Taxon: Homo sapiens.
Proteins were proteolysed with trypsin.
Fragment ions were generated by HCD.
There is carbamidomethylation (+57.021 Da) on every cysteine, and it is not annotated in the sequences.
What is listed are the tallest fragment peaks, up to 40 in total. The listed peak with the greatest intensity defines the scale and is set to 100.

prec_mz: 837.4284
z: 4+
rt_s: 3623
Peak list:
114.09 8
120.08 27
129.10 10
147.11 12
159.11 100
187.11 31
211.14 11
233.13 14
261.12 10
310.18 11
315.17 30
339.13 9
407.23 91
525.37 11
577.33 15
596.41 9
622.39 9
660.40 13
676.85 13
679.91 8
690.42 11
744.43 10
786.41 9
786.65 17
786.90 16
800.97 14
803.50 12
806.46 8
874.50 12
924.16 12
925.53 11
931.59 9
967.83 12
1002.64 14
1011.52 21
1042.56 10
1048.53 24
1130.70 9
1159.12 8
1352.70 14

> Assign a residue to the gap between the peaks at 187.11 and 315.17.
The spacing of 128.06 matches glutamine (Q), whose residue mass is 128.06.

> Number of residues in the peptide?
Its length is 29 residues.

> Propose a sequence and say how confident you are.
SVQMMTQSHSFSFTFLEDLQAKILGIPYK
Confidence: firm, 99%
Lower-ranked matches: none in contention

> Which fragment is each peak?
  120.08 imm. F
  129.10 y1-H2O
  147.11 y1
  159.11 a2
  187.11 b2
  211.14 internal-IP
  233.13 internal-PY-CO
  261.12 internal-PY
  310.18 y2
  315.17 b3
  407.23 y3
  577.33 y5
  622.39 y11²⁺
  679.91 y12²⁺
  690.42 y6
  744.43 y13²⁺
  800.97 y14²⁺
  803.50 y7
  874.50 y15²⁺
  924.16 y24³⁺
  931.59 y8
  967.83 y25³⁺
  1002.64 y9
  1011.52 y26³⁺
  1130.70 y10
  1159.12 y20²⁺

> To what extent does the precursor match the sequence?
The theoretical value, m/z 837.4267, yields a relative error of +2.0 ppm.